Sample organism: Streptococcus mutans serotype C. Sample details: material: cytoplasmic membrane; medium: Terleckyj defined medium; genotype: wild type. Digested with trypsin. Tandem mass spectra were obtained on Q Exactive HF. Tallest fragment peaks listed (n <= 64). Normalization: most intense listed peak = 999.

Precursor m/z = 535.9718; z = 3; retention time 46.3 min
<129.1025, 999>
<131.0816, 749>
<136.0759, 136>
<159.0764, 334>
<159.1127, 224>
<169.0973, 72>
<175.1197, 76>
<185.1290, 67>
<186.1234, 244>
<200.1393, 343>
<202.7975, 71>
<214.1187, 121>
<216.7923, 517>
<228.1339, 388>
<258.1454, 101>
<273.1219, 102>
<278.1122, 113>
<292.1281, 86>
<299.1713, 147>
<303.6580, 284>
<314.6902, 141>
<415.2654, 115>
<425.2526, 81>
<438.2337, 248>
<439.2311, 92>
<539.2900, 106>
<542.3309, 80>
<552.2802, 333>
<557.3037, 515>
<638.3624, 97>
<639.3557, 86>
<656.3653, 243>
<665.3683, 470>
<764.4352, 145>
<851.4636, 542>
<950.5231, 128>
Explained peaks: 129.10 y(1)-H2O, 136.08 imm Y, 186.12 a(2), 200.14 internal-IN-CO, 214.12 b(2), 228.13 internal-IN, 258.15 y(2)-NH3, 278.11 internal-NY, 292.13 internal-YQ, 438.23 y(3), 439.23 b(4)-NH3, 539.29 b(5)-H2O, 552.28 y(4), 557.30 b(5), 638.36 b(6)-H2O, 639.36 b(6)-NH3, 656.37 b(6), 665.37 y(5), 764.44 y(6), 851.46 y(7), 950.52 y(8)
Best hit: NVKNTVVSVINYQK 99%
Modified residues: none | Elemental formula: C71H120N20O22 | Monoisotopic mass: 1604.8886 Da | Mass error: +3.1 ppm | Bond coverage: 8 of 13 | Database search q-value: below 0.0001 | Protein: Trypsin-like peptidase domain-containing protein (IGS65_007600, A0AAX1K1I7) | Location: 67-80